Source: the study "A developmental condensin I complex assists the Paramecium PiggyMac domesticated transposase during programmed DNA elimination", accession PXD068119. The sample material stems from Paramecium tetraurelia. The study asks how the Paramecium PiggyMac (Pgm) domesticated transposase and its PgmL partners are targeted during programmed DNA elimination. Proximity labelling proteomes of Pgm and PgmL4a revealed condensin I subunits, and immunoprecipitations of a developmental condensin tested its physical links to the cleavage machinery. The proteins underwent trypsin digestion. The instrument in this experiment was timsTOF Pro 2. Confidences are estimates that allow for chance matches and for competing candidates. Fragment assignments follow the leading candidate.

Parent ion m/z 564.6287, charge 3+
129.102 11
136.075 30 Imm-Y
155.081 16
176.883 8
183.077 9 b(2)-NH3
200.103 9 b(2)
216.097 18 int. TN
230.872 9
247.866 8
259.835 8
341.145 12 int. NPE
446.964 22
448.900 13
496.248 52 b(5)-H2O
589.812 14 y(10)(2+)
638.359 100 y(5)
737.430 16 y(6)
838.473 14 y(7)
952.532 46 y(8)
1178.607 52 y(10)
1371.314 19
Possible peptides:
#1 QAVTNPENTVYATKR (confidence 90%)
PTMs: none | Precursor mass error: +0.2 ppm | Share of listed intensity explained: 76% | Bonds covered: 6 of 14 | Neutral mass: 1690.864 Da